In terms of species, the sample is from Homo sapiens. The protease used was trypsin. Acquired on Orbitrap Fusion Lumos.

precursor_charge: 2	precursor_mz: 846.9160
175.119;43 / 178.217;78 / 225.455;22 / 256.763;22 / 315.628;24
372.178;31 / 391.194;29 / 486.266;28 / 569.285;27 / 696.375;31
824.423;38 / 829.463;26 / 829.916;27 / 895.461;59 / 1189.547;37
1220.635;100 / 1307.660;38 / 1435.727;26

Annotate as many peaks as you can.
y1: 175.119
y6: 696.375
y7: 824.423
y8: 895.461
y11: 1220.635
y12: 1307.660
y13: 1435.727

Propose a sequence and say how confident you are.
EQQSPDIAQGVHLDR, probability 99%

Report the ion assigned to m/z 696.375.
m/z 696.375 corresponds to y6, i.e. the last 6 residues (GVHLDR), charge 1+.

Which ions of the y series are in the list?
y1, y6, y7, y8, y11, y12 and y13.

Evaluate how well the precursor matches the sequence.
The calculated m/z is 846.9186, so the error is -3.1 ppm.

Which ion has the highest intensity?
The peak at m/z 1220.635 comes from y11, that is, the last 11 residues (PDIAQGVHLDR), charge 1+.